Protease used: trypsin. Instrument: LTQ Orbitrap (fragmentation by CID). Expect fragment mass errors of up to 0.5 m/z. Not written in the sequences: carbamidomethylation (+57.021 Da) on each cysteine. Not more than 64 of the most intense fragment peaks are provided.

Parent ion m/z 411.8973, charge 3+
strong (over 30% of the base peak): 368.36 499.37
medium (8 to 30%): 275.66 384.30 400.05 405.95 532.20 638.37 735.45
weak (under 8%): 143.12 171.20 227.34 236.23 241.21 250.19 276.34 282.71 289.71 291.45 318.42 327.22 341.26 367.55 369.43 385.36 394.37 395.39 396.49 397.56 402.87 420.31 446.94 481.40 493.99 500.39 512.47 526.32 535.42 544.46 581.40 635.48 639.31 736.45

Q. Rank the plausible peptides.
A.
1) RLAASPGWFTK (99%)

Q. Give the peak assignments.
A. 250.19 = b5++; 289.71 = b6-H2O++; 318.42 = b7-H2O++; 327.22 = b7++; 341.26 = b3+; 368.36 = y6++; 384.30 = a4+; 405.95 = precursor-H2O+++; 481.40 = b5-H2O+; 499.37 = b5+; 500.39 = b5+ 13C; 535.42 = b10-H2O++; 581.40 = y4+; 635.48 = b7-H2O+; 638.37 = y5+; 639.31 = y5+ 13C; 735.45 = y6+; 736.45 = y6+ 13C

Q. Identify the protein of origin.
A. Adenosylhomocysteinase (ahcY, B5ZV80, Rhizobium leguminosarum), residues 171 to 181.

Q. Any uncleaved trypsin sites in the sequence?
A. 1, on the C-terminal side of R1.

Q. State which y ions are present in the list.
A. y4, y5 and y6.

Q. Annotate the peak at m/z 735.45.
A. Ion: y6+. m/z: 735.45. Corresponds to the last 6 residues (PGWFTK), charge 1+.